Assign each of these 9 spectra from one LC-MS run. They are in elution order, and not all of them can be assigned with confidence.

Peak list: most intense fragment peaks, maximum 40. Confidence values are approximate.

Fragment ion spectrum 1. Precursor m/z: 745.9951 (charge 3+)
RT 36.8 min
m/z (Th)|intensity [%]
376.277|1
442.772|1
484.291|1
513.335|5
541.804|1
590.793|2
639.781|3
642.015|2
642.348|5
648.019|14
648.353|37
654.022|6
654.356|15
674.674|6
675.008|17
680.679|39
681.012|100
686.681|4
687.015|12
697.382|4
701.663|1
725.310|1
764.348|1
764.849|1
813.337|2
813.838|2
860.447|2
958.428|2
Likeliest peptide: [+229.1629]-NK[+229.1629]NS[+79.9663]T[+79.9663]DYS[+79.9663]DHK[+229.1629]
Reliability: 85%
Alternative assignments: -
PTMs: a TMT 6/10/11-plex tag on the N-terminus, a TMT 6/10/11-plex tag on K2, phosphorylation on S4, phosphorylation on T5, phosphorylation on S8 and a TMT 6/10/11-plex tag on K11
Precursor error: +0.7 ppm
Bond coverage: 3 of 10
Protein's organism: Plasmodium falciparum
Residues whose order the peaks leave open: N1-D6, Y7-D9
Assigned peaks:
| m/z | ion |
|---|---|
| 513.335 | y2 |
| 697.382 | y4-H3PO4 |
| 639.781 | b6++ |
| 813.838 | b9-H3PO4++ 13C |
| 860.447 | y5-H3PO4 |
| 590.793 | b6-H3PO4++ |
| 813.337 | b9-H3PO4++ |
| 958.428 | y5 |
| 376.277 | y1 |
| 442.772 | b4-H3PO4++ |

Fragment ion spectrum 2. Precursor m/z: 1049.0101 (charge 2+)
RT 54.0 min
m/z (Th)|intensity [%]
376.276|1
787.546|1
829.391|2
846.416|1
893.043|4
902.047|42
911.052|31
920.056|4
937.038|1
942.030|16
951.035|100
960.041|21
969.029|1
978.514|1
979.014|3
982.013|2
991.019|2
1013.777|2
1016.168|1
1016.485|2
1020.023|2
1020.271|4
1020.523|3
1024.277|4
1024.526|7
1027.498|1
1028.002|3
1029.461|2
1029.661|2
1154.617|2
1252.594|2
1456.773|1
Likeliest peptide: [+229.1629]-SK[+229.1629]LS[+79.9663]RNYS[+79.9663]S[+79.9663]K[+229.1629]
Reliability: 50%
Alternative assignments: [+229.1629]-SK[+229.1629]LS[+79.9663]RNY[+79.9663]SS[+79.9663]K[+229.1629] [10%]
The peaks do not settle the modification site.
Assigned peaks (top candidate):
| m/z | ion |
|---|---|
| 787.546 | b3 |
| 1456.773 | b8-H3PO4 |
| 376.276 | y1 |

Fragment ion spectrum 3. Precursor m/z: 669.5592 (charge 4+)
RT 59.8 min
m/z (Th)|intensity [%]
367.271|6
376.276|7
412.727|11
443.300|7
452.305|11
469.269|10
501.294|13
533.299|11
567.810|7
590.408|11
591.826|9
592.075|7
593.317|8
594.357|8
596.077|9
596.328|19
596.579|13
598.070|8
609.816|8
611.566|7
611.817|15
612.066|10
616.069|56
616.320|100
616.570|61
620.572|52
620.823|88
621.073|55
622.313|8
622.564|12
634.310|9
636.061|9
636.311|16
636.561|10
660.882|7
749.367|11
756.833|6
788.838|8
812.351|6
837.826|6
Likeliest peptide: [+229.1629]-NIHTEIQS[+79.9663]C[+57.0215]S[+79.9663]DTS[+79.9663]K[+229.1629]K[+229.1629]
Reliability: 70%
Alternative assignments: [+229.1629]-NIHTEIQS[+79.9663]C[+57.0215]S[+79.9663]DT[+79.9663]SK[+229.1629]K[+229.1629] [30%]
The peaks do not settle the modification site.
Protein's organism: Plasmodium falciparum
Assigned peaks (top candidate):
| m/z | ion |
|---|---|
| 501.294 | y4++ |
| 533.299 | b7++ |
| 412.727 | b5++ |
| 452.305 | y4-H3PO4++ |
| 469.269 | b6++ |
| 788.838 | b11-H3PO4++ |
| 593.317 | y6-H3PO4++ |
| 594.357 | b3 |
| 376.276 | y1 |
| 567.810 | b8-H3PO4++ |
| 367.271 | y2++ |
| 756.833 | y8-H3PO4++ |
| 837.826 | b11++ |

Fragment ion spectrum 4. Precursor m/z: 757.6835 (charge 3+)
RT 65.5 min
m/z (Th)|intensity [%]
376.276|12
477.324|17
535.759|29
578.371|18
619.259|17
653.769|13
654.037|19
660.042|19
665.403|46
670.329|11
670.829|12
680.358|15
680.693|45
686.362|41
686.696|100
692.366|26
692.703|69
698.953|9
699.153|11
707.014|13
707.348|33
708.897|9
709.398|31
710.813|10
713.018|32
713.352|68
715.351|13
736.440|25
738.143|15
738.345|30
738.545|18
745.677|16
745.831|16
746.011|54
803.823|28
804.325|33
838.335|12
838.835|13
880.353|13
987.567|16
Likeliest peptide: [+229.1629]-K[+229.1629]SS[+79.9663]S[+79.9663]C[+57.0215]S[+79.9663]SLASTTK[+229.1629]
Reliability: 35%
Alternative assignments: [+229.1629]-K[+229.1629]S[+79.9663]S[+79.9663]SC[+57.0215]S[+79.9663]SLASTTK[+229.1629] [25%]; [+229.1629]-K[+229.1629]S[+79.9663]SS[+79.9663]C[+57.0215]S[+79.9663]SLASTTK[+229.1629] [20%]; [+229.1629]-K[+229.1629]SS[+79.9663]S[+79.9663]C[+57.0215]SS[+79.9663]LASTTK[+229.1629] [5%]
The peaks do not settle the modification site.
Protein's organism: Plasmodium falciparum
Assigned peaks (top candidate):
| m/z | ion |
|---|---|
| 665.403 | y4 |
| 804.325 | b9++ 13C |
| 535.759 | b5-H3PO4++ |
| 803.823 | b9++ |
| 736.440 | y5 |
| 578.371 | y3 |
| 619.259 | b6-H3PO4++ |
| 477.324 | y2 |
| 838.835 | b10-H2O++ 13C |
| 376.276 | y1 |
| 838.335 | b10-H2O++ |

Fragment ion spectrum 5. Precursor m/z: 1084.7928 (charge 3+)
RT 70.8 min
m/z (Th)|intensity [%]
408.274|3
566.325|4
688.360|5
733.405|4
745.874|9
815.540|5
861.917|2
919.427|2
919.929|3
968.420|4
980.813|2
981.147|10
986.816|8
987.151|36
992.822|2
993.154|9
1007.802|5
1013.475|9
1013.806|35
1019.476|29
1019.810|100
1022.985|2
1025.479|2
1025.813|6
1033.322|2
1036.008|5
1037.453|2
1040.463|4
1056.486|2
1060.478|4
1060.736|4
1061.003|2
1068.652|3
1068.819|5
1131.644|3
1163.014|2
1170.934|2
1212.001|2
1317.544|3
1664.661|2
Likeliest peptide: [+229.1629]-IK[+229.1629]DSNDEDDS[+79.9663]YDHS[+79.9663]S[+79.9663]INENK[+229.1629]
Reliability: 90%
Alternative assignments: -
PTMs: a TMT 6/10/11-plex tag on the N-terminus, a TMT 6/10/11-plex tag on K2, phosphorylation on S10, phosphorylation on S14, phosphorylation on S15 and a TMT 6/10/11-plex tag on K20
Precursor error: +0.3 ppm
Bond coverage: 6 of 19
Protein's organism: Plasmodium falciparum
Residues whose order the peaks leave open: I1-D3, S4-D6, E7-D8, S10-D12, H13-I16, N17-K20
Assigned peaks:
| m/z | ion |
|---|---|
| 745.874 | b9++ |
| 815.540 | b3 |
| 688.360 | b8++ |
| 566.325 | b6++ |
| 733.405 | y4 |
| 968.420 | b12++ |
| 919.929 | b12-H3PO4++ 13C |
| 408.274 | b3++ |
| 1317.544 | y8 |
| 1131.644 | b6 |
| 919.427 | b12-H3PO4++ |
| 861.917 | b11-H3PO4++ |
| 1664.661 | y11-H3PO4 |

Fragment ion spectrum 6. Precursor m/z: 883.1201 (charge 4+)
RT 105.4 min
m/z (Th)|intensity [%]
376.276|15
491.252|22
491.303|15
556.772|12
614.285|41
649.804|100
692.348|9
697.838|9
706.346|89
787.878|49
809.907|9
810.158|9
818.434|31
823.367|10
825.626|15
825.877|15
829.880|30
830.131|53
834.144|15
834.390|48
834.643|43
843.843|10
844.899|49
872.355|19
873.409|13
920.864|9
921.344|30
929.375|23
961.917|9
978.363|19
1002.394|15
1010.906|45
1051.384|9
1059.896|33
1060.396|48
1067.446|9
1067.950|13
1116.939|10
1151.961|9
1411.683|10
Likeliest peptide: [+229.1629]-HIGNTNDMDAIYNGPSDVS[+79.9663]HGS[+79.9663]T[+79.9663]WDK[+229.1629]
Reliability: 30%
Alternative assignments: [+229.1629]-HIGNTNDMDAIYNGPS[+79.9663]DVS[+79.9663]HGS[+79.9663]TWDK[+229.1629] [20%]; [+229.1629]-HIGNTNDMDAIYNGPS[+79.9663]DVSHGS[+79.9663]T[+79.9663]WDK[+229.1629] [15%]; [+229.1629]-HIGNTNDMDAIYNGPS[+79.9663]DVS[+79.9663]HGST[+79.9663]WDK[+229.1629] [15%]
The peaks do not settle the modification site.
Protein's organism: Plasmodium falciparum
Assigned peaks (top candidate):
| m/z | ion |
|---|---|
| 649.804 | b10++ |
| 706.346 | b11++ |
| 844.899 | b13++ |
| 787.878 | b12++ |
| 1060.396 | y15++ 13C |
| 1010.906 | y15-H3PO4++ |
| 614.285 | b9++ |
| 1059.896 | y15++ |
| 921.344 | y13++ |
| 929.375 | y14-H3PO4++ |
| 491.252 | b7++ |
| 872.355 | y13-H3PO4++ |
| 978.363 | y14++ |
| 491.303 | y2 |
| 376.276 | y1 |
| 873.409 | b14++ |
| 1067.950 | y16-H3PO4++ 13C |
| 556.772 | b8++ |
| 843.843 | y12-H3PO4++ |
| 1411.683 | b11 |
| 697.838 | b11-NH3++ |
| 1151.961 | y17++ |
| 1067.446 | y16-H3PO4++ |
| 1051.384 | y15-NH3++ |

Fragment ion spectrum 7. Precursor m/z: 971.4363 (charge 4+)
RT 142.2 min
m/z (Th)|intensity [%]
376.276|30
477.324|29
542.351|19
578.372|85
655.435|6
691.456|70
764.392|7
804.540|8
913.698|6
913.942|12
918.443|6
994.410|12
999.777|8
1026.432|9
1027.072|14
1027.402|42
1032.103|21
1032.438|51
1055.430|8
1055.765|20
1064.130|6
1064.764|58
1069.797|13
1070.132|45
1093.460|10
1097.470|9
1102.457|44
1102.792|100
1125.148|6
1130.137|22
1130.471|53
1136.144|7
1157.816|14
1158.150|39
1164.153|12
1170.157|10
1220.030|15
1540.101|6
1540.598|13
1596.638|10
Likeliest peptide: [+229.1629]-HNPLENVIEHDS[+79.9663]DS[+79.9663]TTFLS[+79.9663]NDDEIITTK[+229.1629]
Reliability: 20%
Alternative assignments: [+229.1629]-HNPLENVIEHDSDS[+79.9663]TT[+79.9663]FLS[+79.9663]NDDEIITTK[+229.1629] [15%]; [+229.1629]-HNPLENVIEHDSDS[+79.9663]T[+79.9663]TFLS[+79.9663]NDDEIITTK[+229.1629] [15%]; [+229.1629]-HNPLENVIEHDS[+79.9663]DST[+79.9663]TFLS[+79.9663]NDDEIITTK[+229.1629] [10%]
The peaks do not settle the modification site.
Assigned peaks (top candidate):
| m/z | ion |
|---|---|
| 1102.792 | b25+++ 13C |
| 578.372 | y3 |
| 691.456 | y4 |
| 1064.764 | b24+++ |
| 1102.457 | b25+++ |
| 1027.402 | b23+++ 13C |
| 376.276 | y1 |
| 477.324 | y2 |
| 1220.030 | b18++ |
| 1027.072 | b23+++ |
| 1540.598 | b23++ 13C |
| 1596.638 | b24++ |
| 804.540 | y5 |
| 1136.144 | b26+++ |
| 764.392 | b11++ |
| 1540.101 | b23++ |

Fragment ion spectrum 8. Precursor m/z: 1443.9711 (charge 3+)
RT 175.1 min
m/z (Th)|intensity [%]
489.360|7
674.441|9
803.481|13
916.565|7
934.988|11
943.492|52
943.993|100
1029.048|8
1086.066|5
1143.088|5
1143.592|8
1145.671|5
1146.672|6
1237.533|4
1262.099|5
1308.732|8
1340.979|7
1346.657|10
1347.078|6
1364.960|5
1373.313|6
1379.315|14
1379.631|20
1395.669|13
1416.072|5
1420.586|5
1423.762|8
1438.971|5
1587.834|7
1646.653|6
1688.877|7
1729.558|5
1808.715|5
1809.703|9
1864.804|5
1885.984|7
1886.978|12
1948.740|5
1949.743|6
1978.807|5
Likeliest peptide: [+229.1629]-YIDGNT[+79.9663]YDS[+79.9663]NIYS[+79.9663]ANNGIPTTYDYTQIEGQLK[+229.1629]
Reliability: 55%
Alternative assignments: [+229.1629]-YIDGNT[+79.9663]Y[+79.9663]DSNIYS[+79.9663]ANNGIPTTYDYTQIEGQLK[+229.1629] [10%]; [+229.1629]-Y[+79.9663]IDGNTYDS[+79.9663]NIYS[+79.9663]ANNGIPTTYDYTQIEGQLK[+229.1629] [5%]; [+229.1629]-YIDGNT[+79.9663]YDSNIY[+79.9663]S[+79.9663]ANNGIPTTYDYTQIEGQLK[+229.1629] [5%]
The peaks do not settle the modification site.
Assigned peaks (top candidate):
| m/z | ion |
|---|---|
| 943.993 | y14++ 13C |
| 943.492 | y14++ |
| 803.481 | y5 |
| 1886.978 | y14 13C |
| 934.988 | y14-NH3++ |
| 1809.703 | b12 13C |
| 674.441 | y4 |
| 1423.762 | y10 |
| 1308.732 | y9 |
| 1885.984 | y14 |
| 916.565 | y6 |
| 489.360 | y2 |
| 1146.672 | y8 13C |
| 1949.743 | b14-H3PO4 13C |
| 1808.715 | b12 |
| 1145.671 | y8 |
| 1948.740 | b14-H3PO4 |

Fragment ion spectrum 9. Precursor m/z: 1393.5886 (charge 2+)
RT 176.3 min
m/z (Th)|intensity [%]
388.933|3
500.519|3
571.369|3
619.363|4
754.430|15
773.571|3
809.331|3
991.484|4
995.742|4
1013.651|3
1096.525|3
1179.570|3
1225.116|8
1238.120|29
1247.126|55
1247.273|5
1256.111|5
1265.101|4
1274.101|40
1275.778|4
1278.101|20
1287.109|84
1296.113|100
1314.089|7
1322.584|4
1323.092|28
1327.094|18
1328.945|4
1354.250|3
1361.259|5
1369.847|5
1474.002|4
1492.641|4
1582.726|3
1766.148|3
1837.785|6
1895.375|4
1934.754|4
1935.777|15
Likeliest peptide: [+229.1629]-DILS[+79.9663]NPFT[+79.9663]TS[+79.9663]SYNEENEK[+229.1629]
Reliability: 20%
Alternative assignments: [+229.1629]-DILS[+79.9663]NPFTTS[+79.9663]S[+79.9663]YNEENEK[+229.1629] [15%]; [+229.1629]-DILS[+79.9663]NPFT[+79.9663]TSS[+79.9663]YNEENEK[+229.1629] [15%]; [+229.1629]-DILS[+79.9663]NPFTT[+79.9663]S[+79.9663]SYNEENEK[+229.1629] [10%]
The peaks do not settle the modification site.
Assigned peaks (top candidate):
| m/z | ion |
|---|---|
| 754.430 | b5-H3PO4 |
| 1934.754 | y13 |
| 991.484 | y6 |
| 619.363 | y3 |
| 1179.570 | b8-H3PO4 |
| 571.369 | b3 |
| 1096.525 | b7 |

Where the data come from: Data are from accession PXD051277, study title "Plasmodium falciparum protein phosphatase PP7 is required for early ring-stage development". Origin (species): Plasmodium falciparum 3D7. The sample: strain: 3D7 DiCre PP7-HA:loxP; material: schizonts (saponin-lysed parasite pellet); medium: RPMI 1640 with Albumax II in human erythrocytes; extract: SMOAC phosphopeptide enrichment, basic reversed-phase fractionation; tmt channels: vehicle (DMSO) vs rapamycin-induced PP7 disruption, 5 each; fraction: fraction 4. Proteolysis was carried out with trypsin. Spectra were acquired by CID fragmentation; the instrument was Orbitrap Eclipse.